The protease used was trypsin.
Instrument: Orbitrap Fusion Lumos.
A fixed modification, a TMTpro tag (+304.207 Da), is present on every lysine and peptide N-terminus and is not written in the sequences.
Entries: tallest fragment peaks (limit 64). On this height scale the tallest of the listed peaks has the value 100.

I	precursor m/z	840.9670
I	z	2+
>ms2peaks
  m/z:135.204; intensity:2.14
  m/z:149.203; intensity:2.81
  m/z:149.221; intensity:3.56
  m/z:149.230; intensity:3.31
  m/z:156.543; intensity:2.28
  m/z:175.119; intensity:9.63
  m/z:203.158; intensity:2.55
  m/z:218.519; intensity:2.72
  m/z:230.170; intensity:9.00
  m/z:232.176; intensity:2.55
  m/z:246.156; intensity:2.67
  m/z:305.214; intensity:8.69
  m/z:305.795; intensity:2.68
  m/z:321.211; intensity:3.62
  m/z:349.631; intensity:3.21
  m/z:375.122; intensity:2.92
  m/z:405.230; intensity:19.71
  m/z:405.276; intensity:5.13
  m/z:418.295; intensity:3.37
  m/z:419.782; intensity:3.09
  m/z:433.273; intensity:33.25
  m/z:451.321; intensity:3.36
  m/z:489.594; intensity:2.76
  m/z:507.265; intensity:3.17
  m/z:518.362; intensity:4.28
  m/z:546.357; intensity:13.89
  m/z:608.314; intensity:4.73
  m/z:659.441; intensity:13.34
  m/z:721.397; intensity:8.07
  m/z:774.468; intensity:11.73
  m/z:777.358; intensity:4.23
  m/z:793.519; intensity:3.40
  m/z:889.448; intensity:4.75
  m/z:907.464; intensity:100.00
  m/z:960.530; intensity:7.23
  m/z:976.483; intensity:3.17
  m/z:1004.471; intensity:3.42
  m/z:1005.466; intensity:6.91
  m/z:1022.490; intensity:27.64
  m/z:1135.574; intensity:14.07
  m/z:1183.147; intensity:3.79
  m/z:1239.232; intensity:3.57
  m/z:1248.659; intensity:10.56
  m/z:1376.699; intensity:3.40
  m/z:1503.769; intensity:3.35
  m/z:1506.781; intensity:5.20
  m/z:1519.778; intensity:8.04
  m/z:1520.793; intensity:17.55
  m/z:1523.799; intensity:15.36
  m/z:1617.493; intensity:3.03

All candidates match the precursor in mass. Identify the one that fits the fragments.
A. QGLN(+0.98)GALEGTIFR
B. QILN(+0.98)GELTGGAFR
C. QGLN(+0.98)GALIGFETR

B, that is, QILN(+0.98)GELTGGAFR.

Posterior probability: 99%
Fragment ions: 175.119: y1; 305.214: whole tag; 405.276: a1; 433.273: b1; 507.265: y5; 518.362: a2; 546.357: b2; 608.314: y6; 659.441: b3; 721.397: y7; 774.468: b4; 889.448: y9-H2O; 907.464: y9; 960.530: b6; 1004.471: y10-H2O; 1005.466: y10-NH3; 1022.490: y10; 1135.574: y11; 1248.659: y12